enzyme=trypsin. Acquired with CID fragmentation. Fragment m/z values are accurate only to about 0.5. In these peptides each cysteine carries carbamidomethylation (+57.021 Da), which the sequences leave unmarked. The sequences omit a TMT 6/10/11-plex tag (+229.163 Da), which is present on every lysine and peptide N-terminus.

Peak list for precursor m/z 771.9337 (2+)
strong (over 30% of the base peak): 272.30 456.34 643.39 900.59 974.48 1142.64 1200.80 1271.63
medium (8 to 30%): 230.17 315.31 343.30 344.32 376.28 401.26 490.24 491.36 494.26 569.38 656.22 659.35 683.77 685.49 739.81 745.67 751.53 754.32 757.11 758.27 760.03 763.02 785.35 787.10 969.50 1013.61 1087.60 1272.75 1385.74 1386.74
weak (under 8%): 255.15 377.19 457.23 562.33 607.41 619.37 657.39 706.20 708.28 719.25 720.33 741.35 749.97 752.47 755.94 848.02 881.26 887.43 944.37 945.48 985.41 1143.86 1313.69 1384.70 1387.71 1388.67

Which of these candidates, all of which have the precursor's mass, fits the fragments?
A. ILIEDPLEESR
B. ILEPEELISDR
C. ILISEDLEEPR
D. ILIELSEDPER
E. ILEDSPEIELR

Best fit: C

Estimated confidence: 0.99
Fragment annotation:
y2-NH3: 255.15
y2: 272.30
a1: 315.31
b1: 343.30
y3: 401.26
b2: 456.34
b2 13C: 457.23
b3: 569.38
y5: 643.39
y6-NH3: 741.35
y6: 758.27
prec-H2O++: 763.02
b5: 785.35
y7: 887.43
b6: 900.59
y8: 974.48
b7: 1013.61
y9: 1087.60
b8: 1142.64
y10: 1200.80
b9: 1271.63
b9 13C: 1272.75